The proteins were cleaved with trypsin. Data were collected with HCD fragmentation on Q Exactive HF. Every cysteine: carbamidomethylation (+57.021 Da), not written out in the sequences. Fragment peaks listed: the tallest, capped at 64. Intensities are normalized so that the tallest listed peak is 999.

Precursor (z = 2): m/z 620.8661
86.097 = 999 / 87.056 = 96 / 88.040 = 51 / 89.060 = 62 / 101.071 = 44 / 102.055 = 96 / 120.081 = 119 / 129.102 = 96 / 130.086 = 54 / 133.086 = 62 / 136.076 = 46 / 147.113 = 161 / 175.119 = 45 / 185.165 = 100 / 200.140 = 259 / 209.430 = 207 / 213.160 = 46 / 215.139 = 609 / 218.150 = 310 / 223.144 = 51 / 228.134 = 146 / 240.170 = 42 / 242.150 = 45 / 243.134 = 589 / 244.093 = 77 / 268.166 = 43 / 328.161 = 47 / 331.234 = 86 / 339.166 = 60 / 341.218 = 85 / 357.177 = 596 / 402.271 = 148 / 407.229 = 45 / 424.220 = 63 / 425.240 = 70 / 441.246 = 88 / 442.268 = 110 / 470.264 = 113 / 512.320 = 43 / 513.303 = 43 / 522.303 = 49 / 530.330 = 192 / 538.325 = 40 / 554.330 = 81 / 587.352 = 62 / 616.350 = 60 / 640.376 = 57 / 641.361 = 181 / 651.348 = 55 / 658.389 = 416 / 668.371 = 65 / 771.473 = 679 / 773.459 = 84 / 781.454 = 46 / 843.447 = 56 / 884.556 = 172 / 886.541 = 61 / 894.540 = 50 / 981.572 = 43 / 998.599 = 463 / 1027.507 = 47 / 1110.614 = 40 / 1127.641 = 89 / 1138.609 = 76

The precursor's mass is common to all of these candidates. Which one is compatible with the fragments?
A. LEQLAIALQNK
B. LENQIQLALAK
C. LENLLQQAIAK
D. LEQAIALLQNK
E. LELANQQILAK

C fits best. Series b and y, matched ions: 4 for A, 9 for B, 13 for C, 4 for D and 6 for E.

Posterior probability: 99%
What each peak is: 86.097 = imm L/I, 87.056 = imm N, 101.071 = imm Q, 102.055 = imm E, 129.102 = y1-H2O, 130.086 = y1-NH3, 147.113 = y1, 200.140 = y2-H2O, 215.139 = a2, 218.150 = y2, 228.134 = int(NL), 242.150 = int(LQ), 243.134 = b2, 244.093 = int(EN), 328.161 = int(QQA), 331.234 = y3, 339.166 = b3-H2O, 341.218 = int(NLL), 357.177 = b3, 402.271 = y4, 441.246 = int(LQQA), 442.268 = a4, 470.264 = b4, 513.303 = y5-NH3, 530.330 = y5, 641.361 = y6-NH3, 658.389 = y6, 771.473 = y7, 884.556 = y8, 981.572 = y9-NH3, 998.599 = y9, 1110.614 = y10-NH3, 1127.641 = y10